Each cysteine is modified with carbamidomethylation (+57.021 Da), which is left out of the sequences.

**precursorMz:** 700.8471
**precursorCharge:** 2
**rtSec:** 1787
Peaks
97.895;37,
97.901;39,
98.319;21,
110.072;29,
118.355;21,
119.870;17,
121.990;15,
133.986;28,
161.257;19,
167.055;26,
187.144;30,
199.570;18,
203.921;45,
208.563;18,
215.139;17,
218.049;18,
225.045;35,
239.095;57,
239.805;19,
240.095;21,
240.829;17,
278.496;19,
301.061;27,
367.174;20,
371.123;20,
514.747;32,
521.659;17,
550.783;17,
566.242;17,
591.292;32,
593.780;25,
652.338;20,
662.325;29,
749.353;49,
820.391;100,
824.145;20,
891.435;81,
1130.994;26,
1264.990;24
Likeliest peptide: TLASHAASAGTGSNR
Match confidence: firm, 99%
Modified residues: none | Chemical formula: C55H93N21O22 | Theoretical neutral mass: 1399.6804 Da | Mass error: -0.5 ppm | Explained intensity: 41% | Order not fixed by the main ion series: T1-L2, A3-S4, G10-R15
Matched peaks: 110.072 imm. H, 187.144 a(2), 215.139 b(2), 367.174 internal ASHA, 514.747 y(11)++, 591.292 y(6), 593.780 y(13)++, 652.338 b(7), 662.325 y(7), 749.353 y(8), 820.391 y(9), 891.435 y(10)

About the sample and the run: The sample was sourced from Arabidopsis thaliana. Flowers ground in liquid nitrogen, lysed, anti-GFP or anti-FLAG magnetic microbead IP (μMACS), elution, trypsin digestion; nanoLC-MS/MS on EASY-nanoLC-1000 with Q Exactive Plus; Mascot/Proline, spectral counting. Proteins were digested with trypsin.